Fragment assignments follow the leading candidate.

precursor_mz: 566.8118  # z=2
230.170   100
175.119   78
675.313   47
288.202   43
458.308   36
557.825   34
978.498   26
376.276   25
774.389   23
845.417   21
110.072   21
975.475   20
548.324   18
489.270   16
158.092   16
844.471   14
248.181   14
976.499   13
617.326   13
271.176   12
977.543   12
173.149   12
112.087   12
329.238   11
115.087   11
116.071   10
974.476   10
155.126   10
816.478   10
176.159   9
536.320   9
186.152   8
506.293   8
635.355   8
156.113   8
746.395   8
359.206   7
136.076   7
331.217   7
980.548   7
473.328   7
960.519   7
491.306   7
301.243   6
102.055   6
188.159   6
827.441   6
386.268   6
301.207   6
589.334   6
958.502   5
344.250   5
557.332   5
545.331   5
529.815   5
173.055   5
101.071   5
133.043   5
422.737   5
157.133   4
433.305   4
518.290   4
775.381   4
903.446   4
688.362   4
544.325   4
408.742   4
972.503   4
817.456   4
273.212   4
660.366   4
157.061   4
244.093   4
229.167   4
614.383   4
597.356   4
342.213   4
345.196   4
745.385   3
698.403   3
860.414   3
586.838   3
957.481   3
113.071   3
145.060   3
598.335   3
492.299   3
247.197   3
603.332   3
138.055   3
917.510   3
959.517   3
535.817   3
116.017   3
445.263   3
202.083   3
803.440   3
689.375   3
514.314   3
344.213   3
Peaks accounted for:
| m/z | ion |
|---|---|
| 230.170 | cleaved tag |
| 175.119 | y1 |
| 675.313 | b4 |
| 288.202 | y2 |
| 458.308 | y4 |
| 774.389 | b5 |
| 845.417 | b6 |
| 158.092 | y1-NH3 |
| 271.176 | y2-NH3 |
| 112.087 | imm. R-NH3 |
| 331.217 | a1 |
| 102.055 | imm. E |
| 958.502 | b7 |
| 660.366 | y6 |
| 342.213 | y3-NH3 |
| 445.263 | a2 |
Ranking: {"(+229.16)-ENSDVAIR": "confident"}
PTMs: a TMT 6/10/11-plex tag on the N-terminus
Calculated monoisotopic mass: 1131.6087 Da
Precursor error: +0.3 ppm
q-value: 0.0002
Measured neutral mass: 1131.609 Da
Cleavage: one end was not made by the enzyme

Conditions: The material is from Equus caballus. Sample details: material: saliva; mixed conditions: acute abdominal disease and healthy horses with pooled internal standard. Peptides were produced with trypsin as the protease. Data acquired on Q Exactive Plus.